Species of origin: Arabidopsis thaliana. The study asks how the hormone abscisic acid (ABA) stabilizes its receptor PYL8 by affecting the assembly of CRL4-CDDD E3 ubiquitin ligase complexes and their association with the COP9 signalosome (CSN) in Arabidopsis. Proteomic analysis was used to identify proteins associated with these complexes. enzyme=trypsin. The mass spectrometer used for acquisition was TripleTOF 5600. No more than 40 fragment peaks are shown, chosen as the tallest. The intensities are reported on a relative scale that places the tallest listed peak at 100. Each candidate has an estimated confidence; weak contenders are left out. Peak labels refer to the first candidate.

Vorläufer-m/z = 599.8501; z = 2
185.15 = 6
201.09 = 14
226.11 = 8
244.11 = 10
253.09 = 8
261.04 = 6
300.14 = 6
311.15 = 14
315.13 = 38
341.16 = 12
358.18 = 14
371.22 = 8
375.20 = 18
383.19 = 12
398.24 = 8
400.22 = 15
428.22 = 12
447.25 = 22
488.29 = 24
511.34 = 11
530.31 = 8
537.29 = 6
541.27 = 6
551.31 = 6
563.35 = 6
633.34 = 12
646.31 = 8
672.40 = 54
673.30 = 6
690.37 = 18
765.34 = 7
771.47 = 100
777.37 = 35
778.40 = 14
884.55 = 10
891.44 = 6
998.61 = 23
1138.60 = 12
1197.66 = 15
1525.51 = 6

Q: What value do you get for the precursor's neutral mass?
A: Mass (neutral) 1197.686 Da, computed as (m/z − 1.00728) × 2.

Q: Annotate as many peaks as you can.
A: 375.20 y3 | 488.29 y4 | 672.40 y6 | 771.47 y7 | 884.55 y8 | 998.61 y9 | 201.09 b2 | 315.13 b3 | 428.22 b4 | 400.22 a4

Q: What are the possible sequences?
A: {"AENIVALLNNK": 0.99}

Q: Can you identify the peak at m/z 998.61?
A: The signal at m/z 998.61 is annotated y9: the last 9 residues (NIVALLNNK), charge 1+.

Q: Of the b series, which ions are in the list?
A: b2, b3 and b4.

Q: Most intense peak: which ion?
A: Ion: y7. m/z: 771.47. Corresponds to the last 7 residues (VALLNNK), charge 1+.

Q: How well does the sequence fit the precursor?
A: Computed m/z 599.8431, giving +11.6 ppm error.